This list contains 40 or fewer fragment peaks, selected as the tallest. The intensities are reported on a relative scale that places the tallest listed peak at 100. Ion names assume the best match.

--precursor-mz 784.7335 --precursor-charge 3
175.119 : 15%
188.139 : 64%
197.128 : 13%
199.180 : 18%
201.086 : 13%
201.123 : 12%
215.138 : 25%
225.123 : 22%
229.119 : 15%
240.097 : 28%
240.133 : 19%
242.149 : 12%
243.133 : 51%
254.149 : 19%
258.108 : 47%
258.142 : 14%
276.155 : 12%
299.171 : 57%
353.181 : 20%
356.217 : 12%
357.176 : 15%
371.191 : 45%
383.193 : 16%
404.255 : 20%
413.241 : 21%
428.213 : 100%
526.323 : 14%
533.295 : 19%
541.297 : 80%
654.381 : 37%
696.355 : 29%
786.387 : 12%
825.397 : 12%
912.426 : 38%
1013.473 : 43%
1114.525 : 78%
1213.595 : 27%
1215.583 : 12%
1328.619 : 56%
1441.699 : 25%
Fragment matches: [(201.123, "int VT"), (215.138, "int EI-CO"), (225.123, "int EI-H2O"), (229.119, "int LD"), (240.097, "int QE-H2O"), (242.149, "int QL"), (243.133, "int EI"), (258.108, "int QE"), (258.142, "y(2)-H2O"), (276.155, "y(2)"), (299.171, "b(2)"), (353.181, "int QEI-H2O"), (356.217, "int EII"), (357.176, "int QLD"), (371.191, "int QEI"), (428.213, "b(3)"), (533.295, "y(4)"), (541.297, "b(4)"), (654.381, "b(5)"), (696.355, "y(5)"), (825.397, "y(6)"), (912.426, "y(7)"), (1013.473, "y(8)"), (1114.525, "y(9)"), (1213.595, "y(10)"), (1328.619, "y(11)"), (1441.699, "y(12)")]
Potential peptides:
* (cam)-IQEIIEQLDVTTSEYEKEK (confidence 0.70)
* IQE(cam)IIEQLDVTTSEYEKEK (confidence 0.05)
The peaks do not settle the modification site.
Measured neutral mass: 2351.179 Da

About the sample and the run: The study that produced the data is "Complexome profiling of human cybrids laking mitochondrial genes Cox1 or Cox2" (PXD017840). Species: Homo sapiens. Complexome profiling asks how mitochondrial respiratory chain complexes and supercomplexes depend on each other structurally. Experimental condition: run type: fraction series; strain: 143B osteosarcoma-derived cybrid; genotype: lacking mitochondrial MT-CO1 (Cox1); extract: blue-native gel slice, in-gel tryptic digest; fraction: 30. For digestion, trypsin was used. For these measurements the instrument was Q Exactive and fragmentation was done by HCD.